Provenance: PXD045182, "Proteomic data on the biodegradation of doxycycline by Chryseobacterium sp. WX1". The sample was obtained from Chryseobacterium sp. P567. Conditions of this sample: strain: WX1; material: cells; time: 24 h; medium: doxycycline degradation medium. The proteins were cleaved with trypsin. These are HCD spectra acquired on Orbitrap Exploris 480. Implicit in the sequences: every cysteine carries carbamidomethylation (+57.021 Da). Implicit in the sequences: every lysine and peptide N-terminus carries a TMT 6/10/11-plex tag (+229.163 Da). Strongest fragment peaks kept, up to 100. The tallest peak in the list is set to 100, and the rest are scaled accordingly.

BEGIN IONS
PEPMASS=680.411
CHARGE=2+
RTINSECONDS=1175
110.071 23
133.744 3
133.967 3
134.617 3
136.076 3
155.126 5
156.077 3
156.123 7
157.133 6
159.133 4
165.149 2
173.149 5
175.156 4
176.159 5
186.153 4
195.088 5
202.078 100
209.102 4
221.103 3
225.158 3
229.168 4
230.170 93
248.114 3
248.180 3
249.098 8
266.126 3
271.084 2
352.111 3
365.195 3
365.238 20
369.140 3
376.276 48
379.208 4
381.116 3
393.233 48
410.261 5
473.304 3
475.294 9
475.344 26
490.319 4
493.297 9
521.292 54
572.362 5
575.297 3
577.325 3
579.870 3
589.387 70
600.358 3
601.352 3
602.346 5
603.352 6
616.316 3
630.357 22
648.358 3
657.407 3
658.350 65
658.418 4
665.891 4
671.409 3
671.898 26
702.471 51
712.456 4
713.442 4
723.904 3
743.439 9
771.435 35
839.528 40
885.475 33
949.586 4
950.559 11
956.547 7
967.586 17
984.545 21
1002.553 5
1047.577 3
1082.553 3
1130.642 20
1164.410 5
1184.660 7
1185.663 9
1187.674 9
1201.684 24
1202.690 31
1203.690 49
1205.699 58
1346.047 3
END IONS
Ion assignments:
* 376.276 = y1 +K
* 475.344 = y2 +V
* 589.387 = y3 +N
* 702.471 = y4 +I
* 839.528 = y5 +H
* 967.586 = y6 +Q
* 393.233 = b1 +Y
* 521.292 = b2 +Q
* 658.350 = b3 +H
* 771.435 = b4 +I
* 885.475 = b5 +N
* 984.545 = b6 +V
* 572.362 = y3-NH3
* 950.559 = y6-NH3
* 365.238 = a1
* 493.297 = a2
* 630.357 = a3
* 743.439 = a4
* 956.547 = a6
* 671.409 = precursor-H2O^2
* 671.898 = precursor-NH3^2
* 266.126 = int(QH)
* 365.195 = int(HIN)
* 379.208 = int(QHI)
* 110.071 = immonium H
* 136.076 = immonium Y
* 230.170 = cleaved tag
Peptide: YQHINVK
Chance of being right: 99%
Modifications: only the fixed ones | Calculated mass: 1358.8076 Da | Explained intensity: 60% | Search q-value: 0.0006 | Source protein: TonB-dependent receptor (EU348_09340, A0A411DM63) | Observed mass: 1358.807 Da | Order taken from the database: none